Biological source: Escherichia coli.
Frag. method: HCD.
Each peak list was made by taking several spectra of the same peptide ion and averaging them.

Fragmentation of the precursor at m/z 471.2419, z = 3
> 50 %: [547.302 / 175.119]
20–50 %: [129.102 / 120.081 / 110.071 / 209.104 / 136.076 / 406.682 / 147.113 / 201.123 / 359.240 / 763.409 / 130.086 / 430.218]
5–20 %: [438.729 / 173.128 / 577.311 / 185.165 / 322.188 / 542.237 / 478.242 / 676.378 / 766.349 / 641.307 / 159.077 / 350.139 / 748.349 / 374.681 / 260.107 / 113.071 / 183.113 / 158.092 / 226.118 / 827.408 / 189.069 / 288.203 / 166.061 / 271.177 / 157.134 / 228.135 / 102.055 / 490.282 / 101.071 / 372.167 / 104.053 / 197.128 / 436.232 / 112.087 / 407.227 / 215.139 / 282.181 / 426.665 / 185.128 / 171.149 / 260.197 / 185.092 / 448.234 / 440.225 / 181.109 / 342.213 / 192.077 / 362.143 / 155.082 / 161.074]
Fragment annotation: 175.119: y1 +R | 288.203: y2 +I | 359.240: y3 +A | 490.282: y4 +M | 547.302: y5 +G | 209.104: b2 +AH | 322.188: b3 +I | 436.232: b4 +N | 766.349: b8 | 158.092: y1-NH3 | 271.177: y2-NH3 | 342.213: y3-NH3 | 181.109: a2 | 260.107: internal GMA | 104.053: Imm-M | 110.071: Imm-H | 112.087: Imm-R-NH3
Suggested sequence: AHINTGDGVGMAIR
Estimated confidence: very strong
Lower-ranked matches: none close
Calculated monoisotopic mass: 1410.7038 Da; Share of listed intensity explained: 36%; Bond coverage: 9 of 13; Protein match: Succinate dehydrogenase flavoprotein subunit (sdhA, P0AC41); Organism: Escherichia coli